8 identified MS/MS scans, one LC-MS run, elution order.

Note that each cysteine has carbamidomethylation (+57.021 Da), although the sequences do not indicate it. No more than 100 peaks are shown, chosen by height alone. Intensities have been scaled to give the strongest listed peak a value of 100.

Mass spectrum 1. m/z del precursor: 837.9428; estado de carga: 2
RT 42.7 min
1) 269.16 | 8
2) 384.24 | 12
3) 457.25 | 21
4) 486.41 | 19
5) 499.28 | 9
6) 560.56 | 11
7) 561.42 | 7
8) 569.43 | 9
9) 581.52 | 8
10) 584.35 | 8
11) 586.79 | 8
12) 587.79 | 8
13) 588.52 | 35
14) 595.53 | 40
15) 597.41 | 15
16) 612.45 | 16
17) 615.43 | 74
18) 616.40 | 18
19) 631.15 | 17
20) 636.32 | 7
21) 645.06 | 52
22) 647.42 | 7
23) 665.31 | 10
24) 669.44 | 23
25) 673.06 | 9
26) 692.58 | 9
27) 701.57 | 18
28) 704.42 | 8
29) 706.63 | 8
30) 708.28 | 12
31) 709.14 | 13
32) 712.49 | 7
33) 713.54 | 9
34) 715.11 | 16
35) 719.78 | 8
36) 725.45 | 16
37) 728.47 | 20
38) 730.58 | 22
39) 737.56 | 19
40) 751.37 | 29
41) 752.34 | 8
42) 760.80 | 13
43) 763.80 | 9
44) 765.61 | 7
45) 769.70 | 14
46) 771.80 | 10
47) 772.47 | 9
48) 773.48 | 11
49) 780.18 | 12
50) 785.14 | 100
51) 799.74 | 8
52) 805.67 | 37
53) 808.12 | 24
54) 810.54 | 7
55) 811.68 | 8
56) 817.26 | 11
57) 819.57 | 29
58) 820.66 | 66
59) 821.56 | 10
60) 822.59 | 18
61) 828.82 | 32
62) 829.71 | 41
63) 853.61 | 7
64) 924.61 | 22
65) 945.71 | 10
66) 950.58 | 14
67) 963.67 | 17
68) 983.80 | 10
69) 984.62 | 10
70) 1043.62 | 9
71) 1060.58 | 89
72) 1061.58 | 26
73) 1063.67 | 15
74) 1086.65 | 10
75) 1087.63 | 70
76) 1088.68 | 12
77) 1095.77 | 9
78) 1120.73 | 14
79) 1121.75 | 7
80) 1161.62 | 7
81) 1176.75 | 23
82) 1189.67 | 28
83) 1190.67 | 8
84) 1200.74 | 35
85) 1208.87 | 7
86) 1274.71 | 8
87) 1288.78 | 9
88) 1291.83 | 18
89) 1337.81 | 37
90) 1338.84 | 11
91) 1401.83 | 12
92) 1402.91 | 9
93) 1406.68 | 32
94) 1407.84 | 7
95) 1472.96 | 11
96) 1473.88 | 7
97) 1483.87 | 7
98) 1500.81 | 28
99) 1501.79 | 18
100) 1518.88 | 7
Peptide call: SNK(+8.01)HIYAQIIDDNK(+8.01) (0.99)
Bonds covered: 11 of 13; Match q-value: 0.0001; Protein's organism: Staphylococcus aureus; Measured neutral mass: 1673.871 Da
Fragment assignments: 269.16 y(2), 384.24 y(3), 457.25 b(4)-H2O, 499.28 y(4), 588.52 b(5), 612.45 y(5), 669.44 y(11)(2+), 725.45 y(6), 737.56 y(12)(2+), 751.37 b(6), 752.34 b(6) 13C, 822.59 b(7), 828.82 parent-H2O(2+), 853.61 y(7), 924.61 y(8), 950.58 b(8), 1063.67 b(9), 1087.63 y(9), 1088.68 y(9) 13C, 1176.75 b(10), 1200.74 y(10), 1274.71 b(11)-NH3, 1291.83 b(11), 1337.81 y(11), 1338.84 y(11) 13C, 1406.68 b(12), 1407.84 b(12) 13C

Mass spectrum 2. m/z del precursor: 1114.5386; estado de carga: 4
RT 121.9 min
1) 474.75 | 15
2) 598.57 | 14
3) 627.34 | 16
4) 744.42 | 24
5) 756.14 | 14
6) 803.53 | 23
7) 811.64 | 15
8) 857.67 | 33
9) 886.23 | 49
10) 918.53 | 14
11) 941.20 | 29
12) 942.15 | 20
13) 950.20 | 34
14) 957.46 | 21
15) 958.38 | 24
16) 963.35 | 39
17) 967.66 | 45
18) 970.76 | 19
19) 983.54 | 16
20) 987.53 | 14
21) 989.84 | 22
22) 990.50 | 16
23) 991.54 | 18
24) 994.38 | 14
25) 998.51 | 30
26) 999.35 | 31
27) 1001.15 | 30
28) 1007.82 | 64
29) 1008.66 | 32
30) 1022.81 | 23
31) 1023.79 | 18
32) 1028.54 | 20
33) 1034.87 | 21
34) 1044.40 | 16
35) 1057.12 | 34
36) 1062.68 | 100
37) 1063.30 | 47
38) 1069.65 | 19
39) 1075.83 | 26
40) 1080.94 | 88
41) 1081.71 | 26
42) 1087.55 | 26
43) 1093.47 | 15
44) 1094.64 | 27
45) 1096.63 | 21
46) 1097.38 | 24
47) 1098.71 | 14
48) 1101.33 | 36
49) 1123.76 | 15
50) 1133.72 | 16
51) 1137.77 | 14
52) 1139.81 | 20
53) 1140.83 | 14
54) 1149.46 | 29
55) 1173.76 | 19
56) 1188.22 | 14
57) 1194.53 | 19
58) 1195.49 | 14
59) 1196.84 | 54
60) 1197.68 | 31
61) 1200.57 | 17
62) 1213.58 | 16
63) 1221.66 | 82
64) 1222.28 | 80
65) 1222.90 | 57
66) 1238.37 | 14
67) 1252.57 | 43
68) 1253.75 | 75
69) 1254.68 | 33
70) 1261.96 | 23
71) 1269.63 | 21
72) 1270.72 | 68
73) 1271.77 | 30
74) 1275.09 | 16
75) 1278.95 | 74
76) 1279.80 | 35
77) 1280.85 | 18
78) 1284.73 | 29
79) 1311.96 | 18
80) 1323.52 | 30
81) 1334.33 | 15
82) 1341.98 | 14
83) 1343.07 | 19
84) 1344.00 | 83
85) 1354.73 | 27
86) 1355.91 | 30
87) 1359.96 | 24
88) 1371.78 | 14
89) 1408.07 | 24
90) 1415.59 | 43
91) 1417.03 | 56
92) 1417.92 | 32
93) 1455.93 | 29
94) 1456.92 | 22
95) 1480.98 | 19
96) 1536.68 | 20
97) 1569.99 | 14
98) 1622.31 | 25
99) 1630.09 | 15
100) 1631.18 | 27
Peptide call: ELK(+8.01)EEHGYFEPQQFENPANPEVHELTTGPELLQQFEGK(+8.01) (0.99)
Bonds covered: 19 of 37; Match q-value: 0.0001; Protein's organism: Staphylococcus aureus; Measured neutral mass: 4454.125 Da
Fragment assignments: 744.42 y(6), 857.67 y(7), 886.23 b(14)(2+), 963.35 b(24)(3+), 967.66 y(17)(2+), 970.76 y(8), 1007.82 b(16)(2+), 1080.94 y(19)(2+), 1123.76 b(9)-H2O, 1137.77 y(20)(2+), 1139.81 b(19)-H2O(2+), 1196.84 y(10), 1197.68 y(10) 13C, 1221.66 y(22)(2+), 1253.75 y(11), 1254.68 y(11) 13C, 1261.96 b(21)(2+), 1270.72 b(10), 1271.77 b(10) 13C, 1278.95 y(23)(2+), 1323.52 b(34)(3+), 1354.73 y(12), 1415.59 b(36)(3+), 1417.03 y(25)(2+), 1455.93 y(13), 1456.92 y(13) 13C, 1480.98 y(26)(2+)

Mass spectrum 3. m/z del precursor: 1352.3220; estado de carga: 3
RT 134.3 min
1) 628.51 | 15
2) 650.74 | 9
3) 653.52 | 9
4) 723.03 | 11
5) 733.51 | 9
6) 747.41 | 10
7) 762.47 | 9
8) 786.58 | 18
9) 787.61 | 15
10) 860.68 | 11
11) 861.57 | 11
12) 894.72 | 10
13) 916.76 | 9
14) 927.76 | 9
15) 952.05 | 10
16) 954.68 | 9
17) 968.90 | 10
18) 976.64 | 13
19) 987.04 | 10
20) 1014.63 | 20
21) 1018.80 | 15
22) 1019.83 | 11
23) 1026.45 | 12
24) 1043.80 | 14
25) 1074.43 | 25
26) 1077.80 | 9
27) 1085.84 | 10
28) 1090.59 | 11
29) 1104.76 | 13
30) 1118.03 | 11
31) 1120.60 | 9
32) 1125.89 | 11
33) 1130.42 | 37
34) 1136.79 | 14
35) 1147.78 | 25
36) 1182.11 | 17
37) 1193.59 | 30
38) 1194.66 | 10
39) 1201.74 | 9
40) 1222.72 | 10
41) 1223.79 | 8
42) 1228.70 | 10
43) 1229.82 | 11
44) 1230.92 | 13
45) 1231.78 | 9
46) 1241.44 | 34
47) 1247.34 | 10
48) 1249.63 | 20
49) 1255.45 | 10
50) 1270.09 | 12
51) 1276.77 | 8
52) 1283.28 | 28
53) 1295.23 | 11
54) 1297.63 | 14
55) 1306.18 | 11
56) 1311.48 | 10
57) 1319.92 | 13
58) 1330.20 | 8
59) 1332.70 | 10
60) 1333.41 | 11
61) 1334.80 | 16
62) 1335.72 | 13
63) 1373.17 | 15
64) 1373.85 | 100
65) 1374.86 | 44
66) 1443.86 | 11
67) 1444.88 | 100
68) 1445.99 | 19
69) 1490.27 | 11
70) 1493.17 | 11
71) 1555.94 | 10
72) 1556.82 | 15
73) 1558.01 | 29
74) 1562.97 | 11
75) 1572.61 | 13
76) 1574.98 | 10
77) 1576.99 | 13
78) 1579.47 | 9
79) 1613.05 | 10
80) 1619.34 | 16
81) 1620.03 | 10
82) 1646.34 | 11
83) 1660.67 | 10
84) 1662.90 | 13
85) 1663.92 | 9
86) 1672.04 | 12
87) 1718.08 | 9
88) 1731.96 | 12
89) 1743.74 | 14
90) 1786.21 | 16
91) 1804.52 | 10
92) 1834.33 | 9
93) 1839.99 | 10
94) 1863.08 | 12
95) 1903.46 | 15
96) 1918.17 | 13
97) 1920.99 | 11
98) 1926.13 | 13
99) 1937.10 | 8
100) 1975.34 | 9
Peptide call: IK(+8.01)PFYMQPNPENEETVLCADLIAPEGYGEIIGGSER(+10.01) (0.90)
Bonds covered: 10 of 35; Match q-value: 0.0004; Protein's organism: Staphylococcus aureus; Measured neutral mass: 4053.944 Da
Fragment assignments: 628.51 y(6), 723.03 y(14)(2+), 927.76 y(9), 1090.59 y(10), 1147.78 y(11), 1276.77 y(12), 1373.85 y(13), 1374.86 y(13) 13C, 1444.88 y(14), 1445.99 y(14) 13C, 1558.01 y(15), 1903.46 y(34)(2+), 1926.13 b(16)

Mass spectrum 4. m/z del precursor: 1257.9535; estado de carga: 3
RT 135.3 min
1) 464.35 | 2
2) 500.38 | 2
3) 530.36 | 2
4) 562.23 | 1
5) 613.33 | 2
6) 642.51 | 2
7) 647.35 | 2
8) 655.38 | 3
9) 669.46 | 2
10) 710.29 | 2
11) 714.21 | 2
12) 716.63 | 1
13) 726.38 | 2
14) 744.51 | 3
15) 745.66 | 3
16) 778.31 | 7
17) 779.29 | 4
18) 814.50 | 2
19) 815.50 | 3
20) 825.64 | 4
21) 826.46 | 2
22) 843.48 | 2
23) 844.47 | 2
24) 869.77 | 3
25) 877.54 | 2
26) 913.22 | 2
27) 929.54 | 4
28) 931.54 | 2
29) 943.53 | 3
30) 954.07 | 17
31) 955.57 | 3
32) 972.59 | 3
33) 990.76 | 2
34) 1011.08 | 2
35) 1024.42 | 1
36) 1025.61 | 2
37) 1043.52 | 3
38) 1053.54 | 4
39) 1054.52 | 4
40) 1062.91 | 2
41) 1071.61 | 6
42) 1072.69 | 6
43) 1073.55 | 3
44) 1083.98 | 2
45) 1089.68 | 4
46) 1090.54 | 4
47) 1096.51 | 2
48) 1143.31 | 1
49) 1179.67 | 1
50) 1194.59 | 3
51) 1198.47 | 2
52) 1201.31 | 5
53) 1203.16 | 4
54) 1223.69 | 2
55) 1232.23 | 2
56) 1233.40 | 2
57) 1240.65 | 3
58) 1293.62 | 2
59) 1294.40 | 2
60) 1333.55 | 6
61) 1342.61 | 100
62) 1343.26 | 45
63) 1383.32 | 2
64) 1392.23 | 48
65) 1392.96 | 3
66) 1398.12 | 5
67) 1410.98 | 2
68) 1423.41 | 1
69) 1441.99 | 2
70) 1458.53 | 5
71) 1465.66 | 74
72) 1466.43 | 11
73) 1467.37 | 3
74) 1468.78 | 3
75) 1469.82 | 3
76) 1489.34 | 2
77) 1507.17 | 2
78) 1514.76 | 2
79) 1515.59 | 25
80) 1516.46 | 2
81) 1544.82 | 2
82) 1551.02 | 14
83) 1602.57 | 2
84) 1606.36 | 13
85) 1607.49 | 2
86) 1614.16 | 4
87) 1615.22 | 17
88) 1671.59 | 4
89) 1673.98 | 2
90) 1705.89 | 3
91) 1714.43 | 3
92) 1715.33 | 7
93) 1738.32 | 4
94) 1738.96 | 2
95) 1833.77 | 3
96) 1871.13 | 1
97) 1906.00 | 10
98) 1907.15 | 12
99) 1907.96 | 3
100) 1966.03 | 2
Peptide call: GSVTSIQAVFVPADDYTDPAPATAFAHLDATTNLER(+10.01) (0.99)
Bonds covered: 10 of 35; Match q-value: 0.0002; Protein's organism: Staphylococcus aureus; Measured neutral mass: 3770.839 Da
Fragment assignments: 655.38 b(7)-H2O, 744.51 b(8), 814.50 y(7), 929.54 y(8), 972.59 b(10)-H2O, 1011.08 y(19)(2+), 1071.61 b(11)-H2O, 1089.68 b(11), 1240.65 b(13)-NH3, 1342.61 y(25)(2+), 1465.66 y(27)(2+), 1468.78 y(13), 1514.76 y(28)(2+), 1515.59 b(30)(2+), 1714.43 y(32)(2+), 1906.00 y(18), 1907.15 y(18) 13C

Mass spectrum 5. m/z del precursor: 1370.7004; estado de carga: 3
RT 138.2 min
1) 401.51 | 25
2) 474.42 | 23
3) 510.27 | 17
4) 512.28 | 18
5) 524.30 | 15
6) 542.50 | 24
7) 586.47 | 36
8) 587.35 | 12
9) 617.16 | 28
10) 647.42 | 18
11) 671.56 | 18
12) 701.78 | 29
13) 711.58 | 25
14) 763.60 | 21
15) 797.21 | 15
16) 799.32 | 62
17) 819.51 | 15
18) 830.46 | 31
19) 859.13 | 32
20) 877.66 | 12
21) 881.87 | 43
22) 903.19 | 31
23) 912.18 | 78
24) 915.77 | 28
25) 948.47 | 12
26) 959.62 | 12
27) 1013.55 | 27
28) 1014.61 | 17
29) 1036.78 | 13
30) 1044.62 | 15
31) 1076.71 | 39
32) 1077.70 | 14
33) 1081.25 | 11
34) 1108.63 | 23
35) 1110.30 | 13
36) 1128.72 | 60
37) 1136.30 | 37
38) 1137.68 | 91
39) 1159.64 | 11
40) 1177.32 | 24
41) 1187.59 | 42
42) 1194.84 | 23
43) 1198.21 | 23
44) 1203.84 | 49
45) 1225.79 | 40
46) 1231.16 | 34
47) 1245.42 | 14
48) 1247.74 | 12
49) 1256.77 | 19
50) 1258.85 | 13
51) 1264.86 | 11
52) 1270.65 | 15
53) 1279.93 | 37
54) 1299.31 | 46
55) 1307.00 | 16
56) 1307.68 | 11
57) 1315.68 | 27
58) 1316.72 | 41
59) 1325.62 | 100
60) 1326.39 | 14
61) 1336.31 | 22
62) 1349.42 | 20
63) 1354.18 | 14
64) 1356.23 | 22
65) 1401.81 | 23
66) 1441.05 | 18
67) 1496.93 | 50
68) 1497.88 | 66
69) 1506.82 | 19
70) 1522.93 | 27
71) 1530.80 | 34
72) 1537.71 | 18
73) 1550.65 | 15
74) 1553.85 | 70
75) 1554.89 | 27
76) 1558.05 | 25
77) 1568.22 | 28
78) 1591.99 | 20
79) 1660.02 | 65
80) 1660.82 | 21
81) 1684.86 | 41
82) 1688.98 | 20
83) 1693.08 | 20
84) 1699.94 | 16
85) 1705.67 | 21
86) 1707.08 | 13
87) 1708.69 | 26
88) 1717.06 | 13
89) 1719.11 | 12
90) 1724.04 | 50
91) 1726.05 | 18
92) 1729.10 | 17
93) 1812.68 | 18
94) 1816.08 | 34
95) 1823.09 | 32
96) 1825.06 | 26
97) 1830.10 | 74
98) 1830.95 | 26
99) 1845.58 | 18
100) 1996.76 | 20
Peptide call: SGTLTYEAVHQLTEEGIGQTTAVGIGGDPVNGTNFIDVLK(+8.01) (0.90)
Bonds covered: 13 of 39; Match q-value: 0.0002; Protein's organism: Staphylococcus aureus; Measured neutral mass: 4109.079 Da
Fragment assignments: 701.78 b(13)(2+), 830.46 b(15)(2+), 859.13 b(16)(2+), 912.18 y(18)(2+), 915.77 b(17)(2+), 1128.72 y(10), 1159.64 a(11), 1187.59 b(11), 1307.68 b(26)(2+) or y(12)-NH3, 1336.31 b(27)(2+), 1401.81 b(13), 1496.93 y(14), 1530.80 b(14), 1553.85 y(15), 1554.89 y(15) 13C, 1660.02 b(15), 1660.82 b(15) 13C, 1684.86 b(34)(2+), 1699.94 b(16)-NH3, 1707.08 y(17)-NH3, 1717.06 b(16), 1724.04 y(17), 1823.09 y(18), 1830.10 b(17), 1830.95 b(17) 13C

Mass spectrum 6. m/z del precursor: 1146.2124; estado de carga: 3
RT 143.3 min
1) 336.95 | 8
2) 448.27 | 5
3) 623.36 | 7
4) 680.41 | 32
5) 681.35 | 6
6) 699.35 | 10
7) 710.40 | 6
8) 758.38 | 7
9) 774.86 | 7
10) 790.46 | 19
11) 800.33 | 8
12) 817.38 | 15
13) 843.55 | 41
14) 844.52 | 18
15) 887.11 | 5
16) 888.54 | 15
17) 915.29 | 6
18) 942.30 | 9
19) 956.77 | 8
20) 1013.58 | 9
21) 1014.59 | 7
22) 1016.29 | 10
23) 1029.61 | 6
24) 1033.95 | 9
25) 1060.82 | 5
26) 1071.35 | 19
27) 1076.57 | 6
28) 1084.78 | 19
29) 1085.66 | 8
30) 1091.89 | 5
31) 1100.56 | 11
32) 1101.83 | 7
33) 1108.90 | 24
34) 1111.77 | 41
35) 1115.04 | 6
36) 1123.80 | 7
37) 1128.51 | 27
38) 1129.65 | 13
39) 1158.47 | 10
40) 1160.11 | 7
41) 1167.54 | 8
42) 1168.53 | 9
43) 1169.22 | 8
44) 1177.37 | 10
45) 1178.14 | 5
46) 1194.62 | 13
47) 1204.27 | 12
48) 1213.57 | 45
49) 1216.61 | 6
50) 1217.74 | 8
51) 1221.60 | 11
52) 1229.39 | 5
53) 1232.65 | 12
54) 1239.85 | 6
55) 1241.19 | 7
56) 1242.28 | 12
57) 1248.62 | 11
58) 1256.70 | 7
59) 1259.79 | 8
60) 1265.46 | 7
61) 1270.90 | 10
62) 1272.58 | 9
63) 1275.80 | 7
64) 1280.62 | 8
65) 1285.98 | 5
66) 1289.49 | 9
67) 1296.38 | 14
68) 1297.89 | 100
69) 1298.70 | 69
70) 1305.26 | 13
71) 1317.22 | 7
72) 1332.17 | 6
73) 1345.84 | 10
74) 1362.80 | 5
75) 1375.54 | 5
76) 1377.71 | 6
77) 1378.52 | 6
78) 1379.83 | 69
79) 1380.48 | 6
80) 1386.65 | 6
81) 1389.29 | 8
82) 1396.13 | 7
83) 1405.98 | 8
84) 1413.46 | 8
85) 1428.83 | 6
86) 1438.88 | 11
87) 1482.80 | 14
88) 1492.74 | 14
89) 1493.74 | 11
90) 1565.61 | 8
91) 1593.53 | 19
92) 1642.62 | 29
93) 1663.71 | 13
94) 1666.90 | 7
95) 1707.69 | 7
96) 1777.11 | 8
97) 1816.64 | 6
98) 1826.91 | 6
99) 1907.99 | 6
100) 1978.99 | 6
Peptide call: AEASDVANAIYDGTDAVMLSGETAAGLYPEEAVK(+8.01) (0.90)
Bonds covered: 11 of 33; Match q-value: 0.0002; Protein's organism: Staphylococcus aureus; Measured neutral mass: 3435.615 Da
Fragment assignments: 680.41 y(6), 681.35 y(6) 13C, 758.38 b(8), 843.55 y(7), 844.52 y(7) 13C, 942.30 b(10), 956.77 y(8), 1013.58 y(9), 1014.59 y(9) 13C, 1084.78 y(10), 1085.66 y(10) 13C, 1108.90 y(22)(2+), 1177.37 b(24)(2+), 1241.19 b(26)(2+), 1256.70 y(12), 1297.89 b(27)(2+), 1663.71 b(17), 1907.99 b(19)

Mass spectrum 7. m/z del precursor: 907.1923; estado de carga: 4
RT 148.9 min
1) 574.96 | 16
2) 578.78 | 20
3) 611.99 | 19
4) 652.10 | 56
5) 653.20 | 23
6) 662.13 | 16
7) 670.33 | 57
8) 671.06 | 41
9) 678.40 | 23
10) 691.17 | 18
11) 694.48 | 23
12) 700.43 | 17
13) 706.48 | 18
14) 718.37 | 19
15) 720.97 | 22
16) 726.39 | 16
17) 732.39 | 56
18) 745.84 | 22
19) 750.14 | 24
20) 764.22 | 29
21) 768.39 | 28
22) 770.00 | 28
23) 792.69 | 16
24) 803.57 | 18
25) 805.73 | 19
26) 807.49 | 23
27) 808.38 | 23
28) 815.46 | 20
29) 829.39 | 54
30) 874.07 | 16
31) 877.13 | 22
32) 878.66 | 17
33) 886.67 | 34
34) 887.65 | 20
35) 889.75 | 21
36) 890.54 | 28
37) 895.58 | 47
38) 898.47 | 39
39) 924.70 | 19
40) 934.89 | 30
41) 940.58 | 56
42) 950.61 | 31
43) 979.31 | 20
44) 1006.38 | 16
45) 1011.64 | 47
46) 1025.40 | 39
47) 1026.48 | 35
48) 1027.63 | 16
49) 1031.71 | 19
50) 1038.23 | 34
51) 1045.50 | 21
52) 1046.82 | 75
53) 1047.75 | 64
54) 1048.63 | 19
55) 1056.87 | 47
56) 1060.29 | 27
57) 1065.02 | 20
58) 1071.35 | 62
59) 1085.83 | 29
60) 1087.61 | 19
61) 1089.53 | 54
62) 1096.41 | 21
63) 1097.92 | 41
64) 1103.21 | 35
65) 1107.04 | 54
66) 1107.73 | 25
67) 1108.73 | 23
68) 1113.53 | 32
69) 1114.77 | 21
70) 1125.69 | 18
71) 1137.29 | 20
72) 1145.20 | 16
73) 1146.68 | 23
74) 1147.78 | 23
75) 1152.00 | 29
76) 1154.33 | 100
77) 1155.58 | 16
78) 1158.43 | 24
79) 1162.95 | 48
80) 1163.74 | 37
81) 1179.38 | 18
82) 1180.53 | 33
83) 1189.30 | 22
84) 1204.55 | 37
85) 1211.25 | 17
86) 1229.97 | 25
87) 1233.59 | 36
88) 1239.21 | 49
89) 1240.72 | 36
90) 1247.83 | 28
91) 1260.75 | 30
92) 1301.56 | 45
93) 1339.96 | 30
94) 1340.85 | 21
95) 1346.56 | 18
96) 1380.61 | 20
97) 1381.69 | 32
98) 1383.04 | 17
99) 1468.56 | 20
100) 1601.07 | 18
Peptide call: IK(+8.01)NENANAATALTDVTTQFVTIFESMDNEYMK(+8.01) (0.85)
Bonds covered: 10 of 31; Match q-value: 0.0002; Measured neutral mass: 3624.740 Da
Fragment assignments: 678.40 b(6), 718.37 b(14)(2+), 807.49 y(6), 1025.40 y(8), 1046.82 y(17)(2+), 1096.41 y(18)(2+), 1107.04 b(21)(2+), 1154.33 y(9), 1162.95 b(22)(2+), 1260.75 y(21)(2+), 1301.56 y(10), 1346.56 y(23)(2+)

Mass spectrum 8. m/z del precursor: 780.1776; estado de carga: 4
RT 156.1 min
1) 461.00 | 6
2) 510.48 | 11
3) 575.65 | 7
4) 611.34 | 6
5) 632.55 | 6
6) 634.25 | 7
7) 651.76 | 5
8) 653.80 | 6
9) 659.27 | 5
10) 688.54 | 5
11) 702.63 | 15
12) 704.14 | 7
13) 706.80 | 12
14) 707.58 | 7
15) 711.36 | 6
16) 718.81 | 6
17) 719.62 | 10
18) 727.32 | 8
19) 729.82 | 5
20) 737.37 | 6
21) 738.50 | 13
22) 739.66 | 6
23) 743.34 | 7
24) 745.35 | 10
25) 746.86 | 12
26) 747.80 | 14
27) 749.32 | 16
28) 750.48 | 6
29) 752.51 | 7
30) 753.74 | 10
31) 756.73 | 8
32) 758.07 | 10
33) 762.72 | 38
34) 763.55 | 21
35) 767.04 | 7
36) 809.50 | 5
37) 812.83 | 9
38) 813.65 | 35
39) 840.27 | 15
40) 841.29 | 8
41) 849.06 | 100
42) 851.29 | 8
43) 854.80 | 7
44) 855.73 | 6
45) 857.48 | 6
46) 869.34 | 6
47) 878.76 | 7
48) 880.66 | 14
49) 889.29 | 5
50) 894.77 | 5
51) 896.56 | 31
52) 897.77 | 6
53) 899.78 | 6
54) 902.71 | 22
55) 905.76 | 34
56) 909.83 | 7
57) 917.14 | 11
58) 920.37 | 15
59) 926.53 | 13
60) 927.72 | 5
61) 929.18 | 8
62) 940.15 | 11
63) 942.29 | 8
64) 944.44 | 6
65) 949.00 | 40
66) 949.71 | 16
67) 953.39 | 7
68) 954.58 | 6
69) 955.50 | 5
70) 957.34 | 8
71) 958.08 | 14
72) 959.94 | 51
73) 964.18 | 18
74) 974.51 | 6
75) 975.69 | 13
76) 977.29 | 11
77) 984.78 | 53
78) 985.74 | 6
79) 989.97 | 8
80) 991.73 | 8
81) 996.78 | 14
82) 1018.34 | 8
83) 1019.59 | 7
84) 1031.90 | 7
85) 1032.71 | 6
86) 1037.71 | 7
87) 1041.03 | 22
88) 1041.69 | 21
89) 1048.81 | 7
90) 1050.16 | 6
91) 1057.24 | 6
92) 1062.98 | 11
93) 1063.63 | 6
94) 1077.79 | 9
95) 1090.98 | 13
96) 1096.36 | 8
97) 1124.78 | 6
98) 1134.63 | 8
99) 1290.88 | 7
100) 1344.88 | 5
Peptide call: VEIAPEVLSVIASIATSEVEGITGHFAELK(+8.01) (0.99)
Bonds covered: 13 of 29; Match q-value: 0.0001; Protein's organism: Staphylococcus aureus; Measured neutral mass: 3116.681 Da
Fragment assignments: 719.62 y(13)(2+), 738.50 b(7), 739.66 b(7) 13C, 746.86 b(15)(2+), 752.51 y(6), 809.50 y(7), 813.65 y(15)(2+), 849.06 y(16)(2+), 896.56 b(18)-H2O(2+) or y(17)-H2O(2+), 902.71 y(26)(3+), 905.76 y(17)(2+) or b(18)(2+), 926.53 y(27)(3+), 940.15 y(18)-H2O(2+), 949.00 y(18)(2+), 964.18 y(28)(3+), 975.69 y(19)-H2O(2+), 984.78 y(19)(2+), 1037.71 b(10), 1041.03 y(20)(2+), 1090.98 y(21)(2+)

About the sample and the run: Biological source: Staphylococcus aureus subsp. aureus str. Newman. Peptides were produced with trypsin as the protease. Fragmentation method: CID. Fragment m/z values are accurate only to about 0.5.